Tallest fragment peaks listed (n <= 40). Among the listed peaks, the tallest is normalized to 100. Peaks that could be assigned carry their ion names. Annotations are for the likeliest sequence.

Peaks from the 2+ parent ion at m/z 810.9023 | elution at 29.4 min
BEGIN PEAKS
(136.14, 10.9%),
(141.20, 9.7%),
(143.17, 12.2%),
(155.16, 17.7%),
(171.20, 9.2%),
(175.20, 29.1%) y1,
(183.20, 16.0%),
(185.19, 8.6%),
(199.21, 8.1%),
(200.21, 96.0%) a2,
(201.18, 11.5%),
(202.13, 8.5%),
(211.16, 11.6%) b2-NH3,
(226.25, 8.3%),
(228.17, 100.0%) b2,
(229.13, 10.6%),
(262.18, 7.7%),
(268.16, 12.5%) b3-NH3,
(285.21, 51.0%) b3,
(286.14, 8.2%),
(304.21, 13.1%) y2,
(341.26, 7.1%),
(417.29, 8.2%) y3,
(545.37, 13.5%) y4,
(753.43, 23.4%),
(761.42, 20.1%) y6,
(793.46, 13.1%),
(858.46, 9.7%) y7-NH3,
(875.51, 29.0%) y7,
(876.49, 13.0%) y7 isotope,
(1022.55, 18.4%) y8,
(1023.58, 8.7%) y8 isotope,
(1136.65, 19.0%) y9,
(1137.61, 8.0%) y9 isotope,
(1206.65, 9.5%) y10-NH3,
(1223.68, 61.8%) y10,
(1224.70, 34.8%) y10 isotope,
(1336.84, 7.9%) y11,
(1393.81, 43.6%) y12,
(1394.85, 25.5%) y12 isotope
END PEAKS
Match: NIGISNFNSEQIER
Reliability: 0.99
Modified residues: none
Molecular formula: C68H109N21O25
Precursor error: -0.2 ppm
Share of listed intensity explained: 77%
Cleavages seen: 11 of 13
Protein's organism: Apis mellifera
Precursor neutral mass: 1619.790 Da

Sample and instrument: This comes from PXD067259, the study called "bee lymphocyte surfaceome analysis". The specimen is from Apis mellifera. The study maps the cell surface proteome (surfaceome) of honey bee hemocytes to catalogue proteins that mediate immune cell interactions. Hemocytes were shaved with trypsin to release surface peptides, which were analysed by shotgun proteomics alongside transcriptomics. The sample: material: hemocytes; extract: cell-surface tryptic shaving peptides. Proteins were subjected to digestion with trypsin. Instrument: Orbitrap Exploris 240; fragmentation: HCD. Fragments were measured at unit resolution, so match them within 0.5 m/z.